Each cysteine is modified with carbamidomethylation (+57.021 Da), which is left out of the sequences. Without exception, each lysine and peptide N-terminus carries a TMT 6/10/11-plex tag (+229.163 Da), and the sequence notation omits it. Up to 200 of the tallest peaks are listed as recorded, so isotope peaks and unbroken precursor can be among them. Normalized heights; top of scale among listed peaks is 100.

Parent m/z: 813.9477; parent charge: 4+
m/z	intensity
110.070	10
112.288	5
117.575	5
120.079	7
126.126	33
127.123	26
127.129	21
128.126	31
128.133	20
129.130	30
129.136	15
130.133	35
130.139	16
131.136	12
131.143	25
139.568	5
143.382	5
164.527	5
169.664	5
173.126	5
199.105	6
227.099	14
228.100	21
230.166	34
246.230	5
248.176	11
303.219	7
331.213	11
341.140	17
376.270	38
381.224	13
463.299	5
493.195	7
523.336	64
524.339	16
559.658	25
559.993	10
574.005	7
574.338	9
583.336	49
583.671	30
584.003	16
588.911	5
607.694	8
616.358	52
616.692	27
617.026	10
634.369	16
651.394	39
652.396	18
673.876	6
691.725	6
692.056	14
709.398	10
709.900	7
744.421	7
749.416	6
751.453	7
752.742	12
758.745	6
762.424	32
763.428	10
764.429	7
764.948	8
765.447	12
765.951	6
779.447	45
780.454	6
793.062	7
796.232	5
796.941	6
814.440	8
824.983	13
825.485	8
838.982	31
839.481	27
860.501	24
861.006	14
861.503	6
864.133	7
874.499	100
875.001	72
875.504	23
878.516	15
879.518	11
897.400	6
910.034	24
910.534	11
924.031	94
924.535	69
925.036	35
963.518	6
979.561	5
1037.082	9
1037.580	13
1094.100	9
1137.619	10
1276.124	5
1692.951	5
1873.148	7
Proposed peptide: TPKEKEEFAVPENSTVQQFK 99%
PTMs: only the fixed ones
Formula: C136[13C]16H242N30[15N]4O43
Theoretical neutral mass: 3251.8213 Da
Precursor mass error: -18.3 ppm
Matched intensity: 80%
Bond coverage: 13 of 19
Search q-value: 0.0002
Order taken from the database: P2-E7, P11-E12
Peak identities: y(1) at 376.270; y(2) at 523.336; y(3) at 651.394; y(4) at 779.447; y(5) at 878.516; y(6) at 979.561; b(1) at 331.213; b(7)²⁺ at 765.447; b(8)²⁺ at 838.982; b(8)³⁺ at 559.658; b(9)²⁺ at 874.499; b(9)³⁺ at 583.336; b(10)²⁺ at 924.031; b(10)³⁺ at 616.358; b(12)²⁺ at 1037.082; b(12)³⁺ at 691.725; b(13)²⁺ at 1094.100; b(14)²⁺ at 1137.619; b(14)³⁺ at 758.745; y(3)-NH3 at 634.369; y(4)-NH3 at 762.424; a(1) at 303.219; internal PE-CO at 199.105; internal PE at 227.099; internal PEN at 341.140; immonium F at 120.079; whole tag at 230.166; reporter ion at 126.126; reporter ion at 127.123; reporter ion at 127.129; reporter ion at 128.126; reporter ion at 128.133; reporter ion at 129.130; reporter ion at 129.136; reporter ion at 130.133; reporter ion at 130.139; reporter ion at 131.136; reporter ion at 131.143; y(2)+i at 524.339; b(8)³⁺+i at 559.993; b(9)³⁺+i at 583.671; b(9)³⁺+2i at 584.003; b(10)³⁺+i at 616.692; b(10)³⁺+2i at 617.026; y(3)+i at 652.396; b(12)³⁺+i at 692.056; y(4)-NH3+i at 763.428; y(4)-NH3+2i at 764.429; b(7)²⁺+i at 765.951; y(4)+i at 780.454; b(8)²⁺+i at 839.481; b(9)²⁺+i at 875.001; b(9)²⁺+2i at 875.504; y(5)+i at 879.518; b(10)²⁺+i at 924.535; b(10)²⁺+2i at 925.036; b(12)²⁺+i at 1037.580

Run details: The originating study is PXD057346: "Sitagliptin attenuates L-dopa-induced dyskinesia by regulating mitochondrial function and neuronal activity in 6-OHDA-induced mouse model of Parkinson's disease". Sample species: Mus musculus. enzyme=trypsin. The fragmentation method was HCD, and the measurements were made on Orbitrap Exploris 240.